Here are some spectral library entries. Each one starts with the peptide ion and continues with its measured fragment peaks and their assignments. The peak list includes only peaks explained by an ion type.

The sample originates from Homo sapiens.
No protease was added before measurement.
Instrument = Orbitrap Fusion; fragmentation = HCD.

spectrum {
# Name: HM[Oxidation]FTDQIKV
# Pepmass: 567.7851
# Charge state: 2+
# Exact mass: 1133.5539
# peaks
84.044 / 39 imm. Q-NH3
84.081 / 255 imm. K-NH3
86.096 / 999 imm. L/I
104.053 / 49 imm. M
110.071 / 503 imm. H
221.103 / 92 b2-CH4SO
246.181 / 93 y2
267.109 / 62 b4++
285.102 / 65 b2
535.786 / 77 parent-CH4SO++
584.247 / 37 b5-CH4SO
648.243 / 48 b5
712.305 / 55 b6-CH4SO
776.302 / 107 b6
825.389 / 53 b7-CH4SO
850.466 / 39 y7
889.387 / 116 b7
}
Est. probability: 98%